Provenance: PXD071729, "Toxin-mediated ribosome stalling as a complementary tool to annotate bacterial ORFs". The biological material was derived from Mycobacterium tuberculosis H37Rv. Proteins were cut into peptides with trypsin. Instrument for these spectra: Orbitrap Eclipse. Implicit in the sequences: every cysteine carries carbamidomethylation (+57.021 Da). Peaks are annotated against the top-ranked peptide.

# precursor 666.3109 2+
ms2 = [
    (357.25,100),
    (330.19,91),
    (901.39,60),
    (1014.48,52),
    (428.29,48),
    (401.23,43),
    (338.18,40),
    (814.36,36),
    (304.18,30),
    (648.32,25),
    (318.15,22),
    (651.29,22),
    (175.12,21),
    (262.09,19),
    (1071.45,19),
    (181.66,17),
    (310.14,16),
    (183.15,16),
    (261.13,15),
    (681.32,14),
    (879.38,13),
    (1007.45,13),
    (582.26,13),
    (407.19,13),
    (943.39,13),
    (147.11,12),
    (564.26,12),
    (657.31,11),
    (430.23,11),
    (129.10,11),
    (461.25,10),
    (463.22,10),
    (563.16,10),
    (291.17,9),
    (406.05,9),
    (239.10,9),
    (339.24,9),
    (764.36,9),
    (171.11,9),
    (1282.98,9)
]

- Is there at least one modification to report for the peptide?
  Yes, the peptide has oxidation on M3.

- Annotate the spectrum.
  y1 +K	147.11
y3 +SG	291.17
y5 +GD	463.22
y6 +T	564.26
y7 +S	651.29
y8 +Y	814.36
y9 +S	901.39
y10 +L	1014.48
b2 +VA	171.11
b3 +M(ox)	318.15
b6 +LSY	681.32
y1-H2O	129.10
p-H2O^2	657.31

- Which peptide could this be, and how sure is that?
  VAM(ox)LSYSTGDSGK, near certain, 99%